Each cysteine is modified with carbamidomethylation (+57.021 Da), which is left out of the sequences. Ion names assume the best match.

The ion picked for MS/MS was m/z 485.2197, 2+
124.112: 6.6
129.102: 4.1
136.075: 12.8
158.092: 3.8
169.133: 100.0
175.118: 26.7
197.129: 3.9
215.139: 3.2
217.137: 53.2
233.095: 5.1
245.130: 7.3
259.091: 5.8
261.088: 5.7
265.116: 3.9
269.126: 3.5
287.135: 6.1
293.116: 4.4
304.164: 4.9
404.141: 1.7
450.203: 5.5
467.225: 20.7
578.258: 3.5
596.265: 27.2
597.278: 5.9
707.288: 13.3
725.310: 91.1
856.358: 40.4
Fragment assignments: immonium Y at 136.08; y1-17 at 158.09; y1 at 175.12; a2 at 217.14; internal ME-28 at 233.10; b2 at 245.13; internal EE at 259.09; internal ME at 261.09; internal EY-28 at 265.12; y2-17 at 287.14; internal EY at 293.12; y2 at 304.16; y3-17 at 450.20; y3 at 467.23; y4-18 at 578.26; y4 at 596.27; y5-18 at 707.29; y5 at 725.31; y6 at 856.36
Ranked matches:
1. LMEEYER, probability 0.99
Modified residues: none; Chemical formula: C41H64N10O15S; Precursor mass error: -2.6 ppm; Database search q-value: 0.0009; Source protein: Actinin alpha 2 (Actn2, A0A8I6ARF4); Position in protein: 356-362

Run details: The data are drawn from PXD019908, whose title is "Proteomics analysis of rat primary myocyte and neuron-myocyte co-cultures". The sample was obtained from Rattus norvegicus. Protein digestion was performed with trypsin. Instrument of acquisition: Q Exactive.